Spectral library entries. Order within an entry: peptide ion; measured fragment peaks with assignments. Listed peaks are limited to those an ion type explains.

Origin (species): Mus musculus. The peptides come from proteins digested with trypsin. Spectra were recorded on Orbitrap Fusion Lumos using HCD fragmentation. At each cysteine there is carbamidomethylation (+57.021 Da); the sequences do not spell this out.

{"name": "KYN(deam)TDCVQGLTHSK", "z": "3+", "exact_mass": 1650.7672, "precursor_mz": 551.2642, "mz_values": [136.076,147.113,234.146,371.207,377.201,472.254,508.248,623.275,641.299,642.359,753.389,770.417,783.301,882.365], "intensity_values": [37.9,100.0,22.0,26.1,26.5,38.3,16.8,37.0,21.7,99.1,92.0,29.4,71.5,26.9], "label": ["Imm-Y","y1","y2","y3","y7-NH3^2","y4","b4","b5","b11^2","y6","y7-NH3","y7","b6","b7"]}
Confidence: good